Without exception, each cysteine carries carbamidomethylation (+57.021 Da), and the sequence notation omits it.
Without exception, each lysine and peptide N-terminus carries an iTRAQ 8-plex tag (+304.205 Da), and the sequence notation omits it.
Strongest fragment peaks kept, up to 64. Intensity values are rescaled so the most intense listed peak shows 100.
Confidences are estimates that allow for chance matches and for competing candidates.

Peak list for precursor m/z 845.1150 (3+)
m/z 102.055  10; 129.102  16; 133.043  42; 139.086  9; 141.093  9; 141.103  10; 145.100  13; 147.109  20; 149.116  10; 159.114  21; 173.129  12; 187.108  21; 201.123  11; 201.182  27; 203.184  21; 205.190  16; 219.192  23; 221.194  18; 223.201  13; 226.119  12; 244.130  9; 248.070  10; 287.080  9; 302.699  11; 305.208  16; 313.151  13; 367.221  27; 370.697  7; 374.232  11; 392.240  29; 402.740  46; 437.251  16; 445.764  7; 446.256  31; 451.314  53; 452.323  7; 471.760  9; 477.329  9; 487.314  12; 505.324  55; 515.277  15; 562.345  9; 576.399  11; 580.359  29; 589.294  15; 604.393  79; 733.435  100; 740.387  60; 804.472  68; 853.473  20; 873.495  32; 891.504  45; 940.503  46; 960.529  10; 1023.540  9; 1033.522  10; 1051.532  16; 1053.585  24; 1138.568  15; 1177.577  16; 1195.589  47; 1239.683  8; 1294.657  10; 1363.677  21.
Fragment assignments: 451.314 -> y1+; 580.359 -> y2+; 740.387 -> y3+; 370.697 -> y3++; 853.473 -> y4+; 940.503 -> y5+; 1053.585 -> y6+; 1239.683 -> y8+; 392.240 -> b1+; 505.324 -> b2+; 604.393 -> b3+; 733.435 -> b4+; 804.472 -> b5+; 891.504 -> b6+; 1051.532 -> b7+; 1138.568 -> b8+; 1195.589 -> b9+; 1294.657 -> b10+; 562.345 -> y2-H2O+; 487.314 -> b2-H2O+; 873.495 -> b6-H2O+; 1033.522 -> b7-H2O+; 1177.577 -> b9-H2O+; 1363.677 -> b11-H2O+; 477.329 -> a2+; 576.399 -> a3+; 1023.540 -> a7+; 159.114 -> VS-CO internal; 173.129 -> LS-CO internal; 187.108 -> VS internal; 201.123 -> LS internal; 226.119 -> SGV-H2O internal; 244.130 -> SGV internal; 248.070 -> SC internal; 102.055 -> imm(E); 133.043 -> imm(C(cam)); 305.208 -> tag ion
Match: SLVEASCSGVSVLSLCEK
Reliability: firm, 99%
Modified residues: only the fixed ones
Chemical formula: C93[13C]14H185N27[15N]2O36S2
Explained intensity: 70%
Bond coverage: 16 of 17
Order not fixed by the main ion series: S11-V12

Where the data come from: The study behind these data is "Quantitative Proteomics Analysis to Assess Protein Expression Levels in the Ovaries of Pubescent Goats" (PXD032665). The sample was sourced from Capra hircus. Sample details: strain: Anhui white goat; material: ovary; itraq mix: prepubertal and pubertal ovaries. Digest: trypsin. The mass spectrometer was Q Exactive HF.